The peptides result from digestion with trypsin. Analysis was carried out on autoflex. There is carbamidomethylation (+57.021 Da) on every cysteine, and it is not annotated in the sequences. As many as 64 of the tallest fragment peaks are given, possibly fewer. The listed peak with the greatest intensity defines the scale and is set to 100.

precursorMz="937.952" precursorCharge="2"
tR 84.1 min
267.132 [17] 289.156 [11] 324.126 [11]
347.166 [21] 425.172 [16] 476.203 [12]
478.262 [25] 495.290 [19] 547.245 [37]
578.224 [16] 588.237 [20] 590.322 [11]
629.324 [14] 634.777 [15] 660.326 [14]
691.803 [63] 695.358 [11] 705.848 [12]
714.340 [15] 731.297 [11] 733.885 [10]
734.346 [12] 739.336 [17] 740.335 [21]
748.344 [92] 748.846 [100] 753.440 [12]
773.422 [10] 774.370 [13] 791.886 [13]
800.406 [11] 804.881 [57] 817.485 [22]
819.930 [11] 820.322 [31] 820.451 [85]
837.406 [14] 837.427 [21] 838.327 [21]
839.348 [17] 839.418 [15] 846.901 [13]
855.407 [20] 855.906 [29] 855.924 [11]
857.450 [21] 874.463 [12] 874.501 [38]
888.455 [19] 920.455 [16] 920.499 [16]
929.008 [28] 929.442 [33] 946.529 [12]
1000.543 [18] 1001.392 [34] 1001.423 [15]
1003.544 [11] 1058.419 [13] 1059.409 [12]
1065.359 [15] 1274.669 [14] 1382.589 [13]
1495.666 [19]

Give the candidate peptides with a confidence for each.
  GHETYSYYGPLNLLTF | confident

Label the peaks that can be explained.
y2 at 267.132, y7 at 817.485, y8 at 874.501, b3 at 324.126, b4 at 425.172, b5 at 588.237, b7 at 838.327, b8 at 1001.392, b9 at 1058.419, b11++ at 634.777, b12 at 1382.589, b12++ at 691.803, b13 at 1495.666, b13++ at 748.344, b14++ at 804.881, b15++ at 855.407, y5-NH3 at 590.322, b7-H2O at 820.322, b13-H2O++ at 739.336, b15-NH3++ at 846.901, p-NH3++ at 929.442, b13++ isotope at 748.846, b15++ isotope at 855.906

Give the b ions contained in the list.
b3, b4, b5, b7, b8, b9, b11, b12, b13, b14 and b15.

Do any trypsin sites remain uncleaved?
Count: 0.

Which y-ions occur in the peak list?
y2, y7 and y8.